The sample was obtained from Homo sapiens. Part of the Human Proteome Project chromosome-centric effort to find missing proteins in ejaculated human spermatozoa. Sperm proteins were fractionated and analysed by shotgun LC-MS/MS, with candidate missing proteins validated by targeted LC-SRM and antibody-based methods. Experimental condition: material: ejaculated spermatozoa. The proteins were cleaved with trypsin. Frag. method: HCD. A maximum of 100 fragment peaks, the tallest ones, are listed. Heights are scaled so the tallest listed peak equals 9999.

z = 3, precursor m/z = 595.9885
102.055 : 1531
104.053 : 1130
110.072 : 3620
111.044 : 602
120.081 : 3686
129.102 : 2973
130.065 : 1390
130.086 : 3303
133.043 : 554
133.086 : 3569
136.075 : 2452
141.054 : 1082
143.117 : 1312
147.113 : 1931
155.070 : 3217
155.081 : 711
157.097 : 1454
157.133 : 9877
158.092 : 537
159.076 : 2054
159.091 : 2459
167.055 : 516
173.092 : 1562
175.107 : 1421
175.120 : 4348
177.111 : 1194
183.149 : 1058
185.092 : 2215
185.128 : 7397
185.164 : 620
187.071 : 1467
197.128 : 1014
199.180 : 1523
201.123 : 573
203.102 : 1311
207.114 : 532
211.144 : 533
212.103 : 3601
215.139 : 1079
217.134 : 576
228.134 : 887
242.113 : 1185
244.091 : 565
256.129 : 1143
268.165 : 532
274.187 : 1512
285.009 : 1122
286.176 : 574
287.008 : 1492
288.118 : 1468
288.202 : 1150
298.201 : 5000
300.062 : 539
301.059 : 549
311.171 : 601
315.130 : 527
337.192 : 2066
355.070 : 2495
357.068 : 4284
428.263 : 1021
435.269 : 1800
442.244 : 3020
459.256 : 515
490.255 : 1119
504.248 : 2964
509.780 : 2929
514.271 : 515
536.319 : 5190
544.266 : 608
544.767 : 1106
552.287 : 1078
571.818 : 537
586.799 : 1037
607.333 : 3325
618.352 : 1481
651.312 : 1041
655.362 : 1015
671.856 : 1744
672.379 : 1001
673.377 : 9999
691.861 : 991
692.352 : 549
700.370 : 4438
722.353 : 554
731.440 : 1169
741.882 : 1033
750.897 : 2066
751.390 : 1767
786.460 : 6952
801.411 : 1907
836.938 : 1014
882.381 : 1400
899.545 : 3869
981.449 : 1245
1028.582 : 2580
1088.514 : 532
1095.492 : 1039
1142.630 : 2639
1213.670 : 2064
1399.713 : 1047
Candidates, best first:
- IATTGEANELLHTFLR [99%]
Modifications: none; Elemental formula: C79H128N22O25; Precursor mass error: +0.9 ppm; Explained intensity: 54%; Backbone bonds with an ion: 15 of 15; Protein: Disintegrin and metalloproteinase domain-containing protein 2 (ADAM2, Q99965); Protein positions: 237-252; Taxon: Homo sapiens; Residues the ladder does not order: none
Peak identities: {"102.055": "immonium E", "110.072": "immonium H", "120.081": "immonium F", "155.081": "int. AT-H2O", "157.133": "a(2)", "158.092": "y(1)-NH3", "159.076": "int. TG", "173.092": "int. AT", "175.107": "int. TT-CO", "175.120": "y(1)", "185.092": "int. TT-H2O", "185.128": "b(2)", "187.071": "int. GE", "203.102": "int. TT", "244.091": "int. NE", "268.165": "b(3)-H2O", "286.176": "b(3)", "288.118": "int. TGE", "288.202": "y(2)", "315.130": "int. EAN", "337.192": "y(5)²⁺", "435.269": "y(3)", "536.319": "y(4)", "571.818": "y(9)²⁺", "607.333": "y(10)²⁺", "655.362": "y(5)-H2O", "671.856": "y(11)²⁺", "673.377": "y(5)", "691.861": "y(12)-NH3²⁺", "700.370": "y(12)²⁺", "741.882": "y(13)-H2O²⁺", "750.897": "y(13)²⁺", "786.460": "y(6)", "801.411": "y(14)²⁺", "836.938": "y(15)²⁺", "899.545": "y(7)", "1028.582": "y(8)", "1142.630": "y(9)", "1213.670": "y(10)", "1399.713": "y(12)"}